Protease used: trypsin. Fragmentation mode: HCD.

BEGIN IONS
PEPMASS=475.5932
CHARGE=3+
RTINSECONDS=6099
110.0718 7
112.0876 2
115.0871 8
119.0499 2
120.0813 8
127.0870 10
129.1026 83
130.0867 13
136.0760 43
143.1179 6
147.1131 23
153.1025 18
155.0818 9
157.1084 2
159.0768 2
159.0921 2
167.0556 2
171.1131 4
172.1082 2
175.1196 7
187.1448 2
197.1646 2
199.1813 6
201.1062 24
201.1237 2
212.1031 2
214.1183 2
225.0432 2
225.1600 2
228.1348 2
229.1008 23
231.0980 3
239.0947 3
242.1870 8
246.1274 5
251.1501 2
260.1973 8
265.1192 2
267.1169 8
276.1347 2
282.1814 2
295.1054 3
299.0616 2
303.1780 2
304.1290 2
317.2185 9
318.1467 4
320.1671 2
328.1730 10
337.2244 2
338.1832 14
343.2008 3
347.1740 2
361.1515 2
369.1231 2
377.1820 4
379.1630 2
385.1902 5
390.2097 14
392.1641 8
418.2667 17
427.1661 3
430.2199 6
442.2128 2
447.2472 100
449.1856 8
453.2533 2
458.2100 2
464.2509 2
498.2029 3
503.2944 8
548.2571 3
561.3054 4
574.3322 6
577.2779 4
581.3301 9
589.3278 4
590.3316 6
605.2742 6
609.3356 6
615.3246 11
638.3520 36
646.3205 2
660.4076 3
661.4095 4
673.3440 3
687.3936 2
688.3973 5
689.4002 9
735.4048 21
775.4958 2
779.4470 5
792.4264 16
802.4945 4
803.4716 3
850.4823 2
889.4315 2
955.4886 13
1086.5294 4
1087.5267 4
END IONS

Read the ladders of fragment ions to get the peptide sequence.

Precursor m/z 475.5932 at 3+ works out to 1423.758 Da neutral mass.

Start at 19.018 (water plus a proton) and follow the y series from the C-terminus:
y1 147.1131: +128.0953 = K
y2 260.1973: +113.0842 = L/I
y3 317.2185: +57.0212 = G
y4 418.2667: +101.0482 = T
y5 581.3301: +163.0634 = Y
y6 638.3520: +57.0219 = G
y7 735.4048: +97.0528 = P
y8 792.4264: +57.0216 = G
y9 955.4886: +163.0622 = Y
y10 1086.5294: +131.0408 = M
Spacing between the final y ion and MH+: 338.24 = a gap, not read here

What the steps support is <gap 338.24>MYGPGYTGLK; they leave the rest open. Mass does not tell L from I, so L stands for either.

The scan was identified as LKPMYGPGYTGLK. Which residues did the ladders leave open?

338.24 = LKP (calculated 338.232)
The peptide's calculated mass is 1423.753 Da.

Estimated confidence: firm, 99%
Explained peaks: 129.1026 (y1-H2O) | 130.0867 (y1-NH3) | 136.0760 (immonium Y) | 147.1131 (y1) | 201.1237 (y4-NH3 2+) | 212.1031 (internal-GPG) | 225.1600 (b2-NH3) | 242.1870 (b2) | 260.1973 (y2) | 317.2185 (y3) | 318.1467 (internal-YGP) | 379.1630 (internal-GYTG) | 392.1641 (internal-PMY) | 418.2667 (y4) | 449.1856 (internal-PMYG) | 453.2533 (b4-NH3) | 581.3301 (y5) | 638.3520 (y6) | 673.3440 (b6-NH3) | 735.4048 (y7) | 792.4264 (y8) | 955.4886 (y9) | 1086.5294 (y10) | 1087.5267 (y10 isotope)